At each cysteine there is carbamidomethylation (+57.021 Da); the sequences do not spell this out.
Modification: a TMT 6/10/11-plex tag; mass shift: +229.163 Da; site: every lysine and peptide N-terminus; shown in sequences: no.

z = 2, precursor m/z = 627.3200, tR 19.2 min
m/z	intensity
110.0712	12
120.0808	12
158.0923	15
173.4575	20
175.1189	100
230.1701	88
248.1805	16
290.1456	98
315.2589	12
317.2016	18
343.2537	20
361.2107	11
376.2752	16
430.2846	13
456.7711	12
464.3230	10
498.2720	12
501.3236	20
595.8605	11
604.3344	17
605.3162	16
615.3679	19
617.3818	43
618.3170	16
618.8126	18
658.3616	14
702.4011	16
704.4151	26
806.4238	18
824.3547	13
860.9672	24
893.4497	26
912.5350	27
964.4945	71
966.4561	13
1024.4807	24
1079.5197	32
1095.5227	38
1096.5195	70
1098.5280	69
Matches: {"SIANSFDDR": "99%"}
Modifications: only the fixed ones; Formula: C50[13C]4H85N14[15N]O19; Theoretical neutral mass: 1252.6251 Da; Precursor mass error: +0.3 ppm; Intensity explained: 49%; Bonds covered: 7 of 8; From protein: Cilia- and flagella-associated protein 44 (CFAP44, Q96MT7); Species: Homo sapiens
Annotated peaks: imm F at 120.08, y1-NH3 at 158.09, y1 at 175.12, whole tag at 230.17, y2 at 290.15, b1 at 317.20, b2 at 430.28, b3 at 501.32, b4 at 615.37, precursor-H2O++ at 618.32, precursor-NH3++ at 618.81, b5 at 702.40, y7 at 824.35, b7 at 964.49, b8 at 1079.52

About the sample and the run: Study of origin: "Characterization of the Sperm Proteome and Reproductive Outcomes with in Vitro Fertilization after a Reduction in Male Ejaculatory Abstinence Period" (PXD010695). The material is from Homo sapiens. Recorded for this sample: material: sperm from semen; clinical group: normal. The proteins had been digested by trypsin. Spectra were recorded on Orbitrap Fusion using HCD fragmentation.